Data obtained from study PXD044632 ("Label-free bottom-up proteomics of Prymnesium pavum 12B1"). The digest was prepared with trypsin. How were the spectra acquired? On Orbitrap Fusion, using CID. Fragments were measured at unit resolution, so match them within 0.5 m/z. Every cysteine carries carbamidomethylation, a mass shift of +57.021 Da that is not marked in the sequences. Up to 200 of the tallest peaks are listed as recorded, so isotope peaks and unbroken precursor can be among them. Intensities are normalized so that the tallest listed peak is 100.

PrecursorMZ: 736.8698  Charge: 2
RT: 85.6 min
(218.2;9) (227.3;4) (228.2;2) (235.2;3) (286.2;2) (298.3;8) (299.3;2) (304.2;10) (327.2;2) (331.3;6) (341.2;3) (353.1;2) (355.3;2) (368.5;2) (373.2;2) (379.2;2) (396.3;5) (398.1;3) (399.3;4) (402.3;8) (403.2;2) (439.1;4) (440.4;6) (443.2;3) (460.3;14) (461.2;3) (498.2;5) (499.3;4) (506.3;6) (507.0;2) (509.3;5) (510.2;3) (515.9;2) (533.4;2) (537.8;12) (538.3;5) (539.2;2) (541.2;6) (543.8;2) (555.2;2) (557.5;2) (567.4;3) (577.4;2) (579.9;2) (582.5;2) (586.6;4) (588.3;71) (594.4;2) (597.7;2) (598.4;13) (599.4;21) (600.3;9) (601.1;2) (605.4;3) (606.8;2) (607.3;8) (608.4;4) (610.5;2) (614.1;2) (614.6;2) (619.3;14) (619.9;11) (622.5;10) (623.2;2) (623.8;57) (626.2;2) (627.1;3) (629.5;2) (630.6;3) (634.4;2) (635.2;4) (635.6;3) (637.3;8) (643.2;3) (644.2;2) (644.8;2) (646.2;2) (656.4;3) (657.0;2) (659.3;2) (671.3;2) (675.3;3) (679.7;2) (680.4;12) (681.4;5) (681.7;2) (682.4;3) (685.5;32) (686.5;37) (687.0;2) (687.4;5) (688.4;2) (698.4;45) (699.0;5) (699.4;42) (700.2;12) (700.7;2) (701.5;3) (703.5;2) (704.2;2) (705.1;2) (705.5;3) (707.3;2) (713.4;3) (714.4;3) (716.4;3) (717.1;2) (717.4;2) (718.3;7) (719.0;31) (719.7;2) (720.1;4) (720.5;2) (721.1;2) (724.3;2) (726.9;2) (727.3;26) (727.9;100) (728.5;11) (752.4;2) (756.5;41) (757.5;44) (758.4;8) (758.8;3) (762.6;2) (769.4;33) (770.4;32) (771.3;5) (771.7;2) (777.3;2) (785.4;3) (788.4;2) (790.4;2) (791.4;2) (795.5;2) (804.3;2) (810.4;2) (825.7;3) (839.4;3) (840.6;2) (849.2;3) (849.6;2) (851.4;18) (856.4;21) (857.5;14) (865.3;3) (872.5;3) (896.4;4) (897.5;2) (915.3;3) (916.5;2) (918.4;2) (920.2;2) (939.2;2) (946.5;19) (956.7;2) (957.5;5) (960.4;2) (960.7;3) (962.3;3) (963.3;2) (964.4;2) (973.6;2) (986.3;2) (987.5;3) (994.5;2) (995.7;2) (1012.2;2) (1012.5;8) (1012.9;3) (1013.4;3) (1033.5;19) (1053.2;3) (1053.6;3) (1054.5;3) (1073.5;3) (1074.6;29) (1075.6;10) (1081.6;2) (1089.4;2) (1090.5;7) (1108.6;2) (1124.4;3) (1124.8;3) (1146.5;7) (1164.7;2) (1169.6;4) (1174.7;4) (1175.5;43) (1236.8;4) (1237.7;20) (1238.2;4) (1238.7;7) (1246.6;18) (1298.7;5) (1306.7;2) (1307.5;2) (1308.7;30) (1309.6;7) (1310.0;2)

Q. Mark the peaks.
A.
304.2: y2+
506.3: y4+
637.3: y5+
851.4: y7+
964.4: y8+
1175.5: y10+
588.3: y10++
1246.6: y11+
623.8: y11++
680.4: y12++
227.3: b2+
298.3: b3+
509.3: b5+
622.5: b6+
1169.6: b11+
1298.7: b12+
619.3: y5-H2O+
718.3: y6-H2O+
946.5: y8-H2O+
727.9: parent-H2O++

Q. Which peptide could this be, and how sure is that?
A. {"LLAPNIDVMSDER": "99%"}

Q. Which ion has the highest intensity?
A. m/z 727.9, ion parent-H2O++, the whole peptide after loss of water.